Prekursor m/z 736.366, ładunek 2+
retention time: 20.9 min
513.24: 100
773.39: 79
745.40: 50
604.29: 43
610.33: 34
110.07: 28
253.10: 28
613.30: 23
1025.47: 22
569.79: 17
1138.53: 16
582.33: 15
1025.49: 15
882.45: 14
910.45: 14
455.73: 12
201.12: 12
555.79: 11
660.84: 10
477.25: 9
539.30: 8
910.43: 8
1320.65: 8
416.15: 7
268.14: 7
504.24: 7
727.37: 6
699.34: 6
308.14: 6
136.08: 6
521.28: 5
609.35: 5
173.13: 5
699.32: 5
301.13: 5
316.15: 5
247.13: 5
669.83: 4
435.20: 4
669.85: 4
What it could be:
  [Gln->pyro-Glu]-QRGLTAYHDISLD (0.99)
Modifications: cyclisation to pyroglutamate on the N-terminus
Theoretical neutral mass: 1470.7103 Da
Bonds covered: 9 of 12
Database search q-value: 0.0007
Protein: Integral membrane protein 2C (ITM2C, Q9NQX7)
Location: 149-161
Organism: Homo sapiens
Observed mass: 1470.717 Da
Peak identities: b9 2+ = 513.24 | b7 = 773.39 | a7 = 745.40 | b11-H2O 2+ = 604.29 | b6 = 610.33 | imm H = 110.07 | internal HD = 253.10 | b11 2+ = 613.30 | b9 = 1025.47 | b10 2+ = 569.79 | a8 = 882.45 | b8 = 910.45 | b8 2+ = 455.73 | internal IS = 201.12 | b12-H2O 2+ = 660.84 | b5 = 539.30 | b12-H2O = 1320.65 | internal YHD = 416.15 | b2 = 268.14 | b9-H2O 2+ = 504.24 | precursor-H2O 2+ = 727.37 | y6 = 699.34 | b3-NH3 = 308.14 | imm Y = 136.08 | b5-H2O = 521.28 | y3-H2O = 316.15 | y2 = 247.13 | b12 2+ = 669.85

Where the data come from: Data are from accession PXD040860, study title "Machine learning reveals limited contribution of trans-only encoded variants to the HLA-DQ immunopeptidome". The sample was sourced from Homo sapiens. Recorded for this sample: run type: fraction series; strain: IHW09084; material: HLA-homozygous B lymphoblastoid cells; medium: RPMI with 15% fetal bovine serum and sodium pyruvate; extract: HLA-DQ-bound peptides (SPVL3 antibody affinity eluate); fraction: RP-HPLC fraction 21. Measurement was carried out with no protease digestion. MS/MS acquired on TripleTOF 5600.